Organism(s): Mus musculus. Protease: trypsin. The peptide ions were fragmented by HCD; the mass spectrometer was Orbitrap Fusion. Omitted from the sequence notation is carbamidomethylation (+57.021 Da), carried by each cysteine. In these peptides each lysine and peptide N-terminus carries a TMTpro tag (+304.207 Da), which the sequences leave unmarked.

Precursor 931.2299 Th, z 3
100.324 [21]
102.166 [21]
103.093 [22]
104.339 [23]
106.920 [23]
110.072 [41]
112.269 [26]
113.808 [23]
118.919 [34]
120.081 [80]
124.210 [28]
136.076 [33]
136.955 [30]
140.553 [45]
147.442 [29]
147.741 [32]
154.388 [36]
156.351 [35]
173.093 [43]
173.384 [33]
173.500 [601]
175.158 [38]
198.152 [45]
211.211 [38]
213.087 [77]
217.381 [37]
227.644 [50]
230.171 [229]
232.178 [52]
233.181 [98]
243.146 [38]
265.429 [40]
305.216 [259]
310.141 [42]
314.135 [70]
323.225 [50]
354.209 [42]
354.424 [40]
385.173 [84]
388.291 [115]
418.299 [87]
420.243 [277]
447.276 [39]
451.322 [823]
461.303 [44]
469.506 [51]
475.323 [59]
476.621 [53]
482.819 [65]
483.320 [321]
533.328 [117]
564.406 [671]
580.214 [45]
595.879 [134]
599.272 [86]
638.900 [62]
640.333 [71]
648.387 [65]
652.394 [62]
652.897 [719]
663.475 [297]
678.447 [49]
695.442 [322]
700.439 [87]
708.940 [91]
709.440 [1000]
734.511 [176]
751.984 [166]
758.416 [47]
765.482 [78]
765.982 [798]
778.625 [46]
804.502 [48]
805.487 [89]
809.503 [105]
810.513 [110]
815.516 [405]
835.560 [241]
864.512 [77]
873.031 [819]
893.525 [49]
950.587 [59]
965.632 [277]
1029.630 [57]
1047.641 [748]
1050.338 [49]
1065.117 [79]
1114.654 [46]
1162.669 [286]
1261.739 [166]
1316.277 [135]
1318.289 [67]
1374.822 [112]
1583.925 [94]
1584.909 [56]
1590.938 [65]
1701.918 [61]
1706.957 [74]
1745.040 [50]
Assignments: 451.322 -> y1+; 564.406 -> y2+; 663.475 -> y3+; 734.511 -> y4+; 835.560 -> y5+; 950.587 -> y6+; 1047.641 -> y7+; 1162.669 -> y8+; 1261.739 -> y9+; 1374.822 -> y10+; 420.243 -> b1+; 533.328 -> b2+; 965.632 -> b3+; 483.320 -> b3++; 595.879 -> b5++; 652.897 -> b6++; 709.440 -> b7++; 765.982 -> b8++; 815.516 -> b9++; 1745.040 -> b10+; 873.031 -> b10++; 1065.117 -> b14++; 1114.654 -> b15++; 1029.630 -> y7-H2O+; 700.439 -> b7-H2O++; 864.512 -> b10-NH3++; 173.093 -> int(TA); 213.087 -> int(DP); 314.135 -> int(PDT); 385.173 -> int(PDTA); 305.216 -> whole tag
Best match: DIKPQNLLVDPDTAVLK (confidence 0.99)
Modifications: only the fixed ones; Formula: C108[13C]21H218N24[15N]6O36; Bonds covered: 15 of 16; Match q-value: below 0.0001; Organism: Mus musculus; Neutral mass: 2790.668 Da; Residues the ladder does not order: P4-Q5